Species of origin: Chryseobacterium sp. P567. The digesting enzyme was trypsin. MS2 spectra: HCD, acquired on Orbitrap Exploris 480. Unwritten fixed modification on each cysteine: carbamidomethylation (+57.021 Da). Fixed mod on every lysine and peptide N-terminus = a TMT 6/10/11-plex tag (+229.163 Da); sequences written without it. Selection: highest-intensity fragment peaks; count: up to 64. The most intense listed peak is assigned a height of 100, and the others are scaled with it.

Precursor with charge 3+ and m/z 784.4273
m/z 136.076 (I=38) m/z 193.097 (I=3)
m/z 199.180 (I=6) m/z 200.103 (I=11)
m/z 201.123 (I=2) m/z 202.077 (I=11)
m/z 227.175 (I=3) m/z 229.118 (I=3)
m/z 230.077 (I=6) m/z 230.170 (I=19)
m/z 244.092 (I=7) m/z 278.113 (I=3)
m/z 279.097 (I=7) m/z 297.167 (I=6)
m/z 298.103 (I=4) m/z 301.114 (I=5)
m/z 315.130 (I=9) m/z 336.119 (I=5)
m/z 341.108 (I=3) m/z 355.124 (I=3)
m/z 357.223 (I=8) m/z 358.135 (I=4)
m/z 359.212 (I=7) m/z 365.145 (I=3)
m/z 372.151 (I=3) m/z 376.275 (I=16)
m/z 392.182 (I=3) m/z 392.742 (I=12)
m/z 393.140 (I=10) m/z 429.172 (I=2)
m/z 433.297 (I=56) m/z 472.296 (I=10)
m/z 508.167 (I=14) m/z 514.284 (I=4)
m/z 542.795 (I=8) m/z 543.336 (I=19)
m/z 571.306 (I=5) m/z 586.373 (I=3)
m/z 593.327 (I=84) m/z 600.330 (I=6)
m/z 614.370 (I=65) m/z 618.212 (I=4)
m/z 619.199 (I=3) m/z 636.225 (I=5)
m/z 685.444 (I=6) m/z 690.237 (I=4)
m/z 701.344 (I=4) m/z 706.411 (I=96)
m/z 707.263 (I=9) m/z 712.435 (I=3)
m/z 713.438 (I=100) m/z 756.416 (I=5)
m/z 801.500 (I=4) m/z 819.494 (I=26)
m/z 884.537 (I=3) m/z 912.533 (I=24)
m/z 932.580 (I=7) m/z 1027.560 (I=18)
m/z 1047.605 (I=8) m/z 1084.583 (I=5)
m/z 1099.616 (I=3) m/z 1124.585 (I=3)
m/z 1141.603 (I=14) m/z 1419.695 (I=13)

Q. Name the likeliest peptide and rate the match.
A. EIAAVAQN[Deamidated]GGYDLILCGK [firm]

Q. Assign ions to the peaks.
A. 376.275 y1, 433.297 y2, 593.327 y3, 297.167 y3^2, 706.411 y4, 819.494 y5, 932.580 y6, 1047.605 y7, 359.212 b1, 472.296 b2, 543.336 b3, 614.370 b4, 713.438 b5, 912.533 b7, 1027.560 b8, 1084.583 b9, 1141.603 b10, 1419.695 b12, 1124.585 b10-NH3, 586.373 a4, 685.444 a5, 884.537 a7, 199.180 int LI-CO, 200.103 int AQ, 201.123 int DL-CO, 227.175 int LI, 229.118 int DL, 230.077 int N[Deamidated]GG, 244.092 int QN[Deamidated], 278.113 int GGY, 279.097 int YD, 301.114 int QN[Deamidated]G, 315.130 int AQN[Deamidated], 336.119 int GYD, 358.135 int QN[Deamidated]GG, 372.151 int AQN[Deamidated]G, 392.182 int YDL, 393.140 int N[Deamidated]GGY, 136.076 immonium Y, 230.170 whole tag

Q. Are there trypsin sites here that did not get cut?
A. Zero missed sites.

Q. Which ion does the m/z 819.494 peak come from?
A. m/z 819.494 is y5: the last 5 residues (ILCGK), charge 1+.